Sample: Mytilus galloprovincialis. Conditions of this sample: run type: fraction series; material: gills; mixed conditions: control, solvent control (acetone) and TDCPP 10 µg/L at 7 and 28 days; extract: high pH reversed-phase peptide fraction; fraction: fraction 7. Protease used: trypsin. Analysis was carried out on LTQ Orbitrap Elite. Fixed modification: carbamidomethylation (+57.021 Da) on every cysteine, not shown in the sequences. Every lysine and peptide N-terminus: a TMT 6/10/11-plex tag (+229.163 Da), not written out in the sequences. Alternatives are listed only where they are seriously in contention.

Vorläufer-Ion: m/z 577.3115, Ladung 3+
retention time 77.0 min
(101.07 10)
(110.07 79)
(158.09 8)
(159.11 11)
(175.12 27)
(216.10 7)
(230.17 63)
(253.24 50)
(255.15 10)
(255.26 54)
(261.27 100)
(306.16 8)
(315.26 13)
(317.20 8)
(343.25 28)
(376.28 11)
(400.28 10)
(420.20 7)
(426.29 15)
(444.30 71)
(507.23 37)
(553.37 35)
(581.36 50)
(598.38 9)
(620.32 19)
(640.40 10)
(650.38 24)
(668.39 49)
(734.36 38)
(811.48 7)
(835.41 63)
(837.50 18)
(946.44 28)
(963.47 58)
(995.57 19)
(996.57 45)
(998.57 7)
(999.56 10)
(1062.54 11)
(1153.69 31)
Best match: ITHSVQTNLSNMR
Certainty: near certain
Modifications: only the fixed ones
Molecular formula: C69[13C]4H125N22[15N]O23S
Precursor error: -1.0 ppm
Share of listed intensity explained: 69%
Protein: Cilia- and flagella-associated protein 206 (MGAL_10B006720, A0A8B6GA24)
Position in protein: 552-564
Residues the ladder does not order: none
What each peak is:
(101.07 10) [Imm-Q]
(110.07 79) [Imm-H]
(158.09 8) [y1-NH3+]
(159.11 11) [unknown]
(175.12 27) [y1+]
(216.10 7) [int TN]
(230.17 63) [cleaved tag]
(253.24 50) [unknown]
(255.15 10) [unknown]
(255.26 54) [unknown]
(261.27 100) [unknown]
(306.16 8) [y2+]
(315.26 13) [a1+]
(317.20 8) [unknown]
(343.25 28) [b1+]
(376.28 11) [unknown]
(400.28 10) [unknown]
(420.20 7) [y3+]
(426.29 15) [b2-H2O+]
(444.30 71) [b2+]
(507.23 37) [y4+]
(553.37 35) [a3+]
(581.36 50) [b3+]
(598.38 9) [unknown]
(620.32 19) [y5+]
(640.40 10) [a4+]
(650.38 24) [b4-H2O+]
(668.39 49) [b4+]
(734.36 38) [y6+]
(811.48 7) [unknown]
(835.41 63) [y7+]
(837.50 18) [unknown]
(946.44 28) [y8-NH3+]
(963.47 58) [y8+]
(995.57 19) [unknown]
(996.57 45) [b7+]
(998.57 7) [unknown]
(999.56 10) [unknown]
(1062.54 11) [y9+]
(1153.69 31) [unknown]